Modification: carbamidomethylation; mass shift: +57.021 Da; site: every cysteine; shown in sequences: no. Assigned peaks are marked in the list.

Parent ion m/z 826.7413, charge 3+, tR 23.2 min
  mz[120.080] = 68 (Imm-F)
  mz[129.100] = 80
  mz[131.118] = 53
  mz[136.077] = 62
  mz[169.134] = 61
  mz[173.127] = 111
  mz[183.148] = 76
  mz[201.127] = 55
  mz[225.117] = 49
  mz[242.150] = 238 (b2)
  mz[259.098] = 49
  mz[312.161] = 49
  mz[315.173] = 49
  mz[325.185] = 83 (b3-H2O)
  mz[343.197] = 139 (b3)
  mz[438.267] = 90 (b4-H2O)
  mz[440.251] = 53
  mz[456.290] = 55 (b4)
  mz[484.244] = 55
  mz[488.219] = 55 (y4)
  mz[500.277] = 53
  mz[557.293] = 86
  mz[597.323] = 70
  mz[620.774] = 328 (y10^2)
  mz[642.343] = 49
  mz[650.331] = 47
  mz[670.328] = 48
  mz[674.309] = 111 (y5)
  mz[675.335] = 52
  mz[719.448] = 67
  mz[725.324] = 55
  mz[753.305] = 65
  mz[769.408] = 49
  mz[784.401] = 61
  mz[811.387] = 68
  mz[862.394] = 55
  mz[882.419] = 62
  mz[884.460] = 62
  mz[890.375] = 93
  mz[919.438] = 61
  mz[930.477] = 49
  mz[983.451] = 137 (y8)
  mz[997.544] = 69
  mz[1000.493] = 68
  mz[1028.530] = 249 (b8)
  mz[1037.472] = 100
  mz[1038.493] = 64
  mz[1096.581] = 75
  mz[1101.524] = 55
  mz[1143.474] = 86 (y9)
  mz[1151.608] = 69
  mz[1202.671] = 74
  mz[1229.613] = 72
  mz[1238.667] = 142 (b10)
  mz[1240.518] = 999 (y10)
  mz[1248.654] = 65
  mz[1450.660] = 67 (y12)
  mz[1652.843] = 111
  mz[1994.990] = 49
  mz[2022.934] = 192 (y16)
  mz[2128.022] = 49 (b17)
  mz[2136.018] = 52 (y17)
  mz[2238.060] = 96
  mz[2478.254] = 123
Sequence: LQTIWKEEPIPCTAHWHFGQ (prob. 0.99)
Formula: C115H164N30O30S
Monoisotopic mass: 2477.1950 Da
Precursor mass error: +2.8 ppm
Cleavages seen: 10 of 19
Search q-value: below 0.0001
Source protein: Ribosyldihydronicotinamide dehydrogenase [quinone] (NQO2, P16083)
Neutral mass: 2477.202 Da

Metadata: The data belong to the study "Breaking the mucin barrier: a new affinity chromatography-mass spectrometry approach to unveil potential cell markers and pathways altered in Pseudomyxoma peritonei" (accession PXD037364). Species listed for the study: Homo sapiens and Trypanosoma cruzi cruzi. The protease here was trypsin. Acquisition instrument: TripleTOF 6600.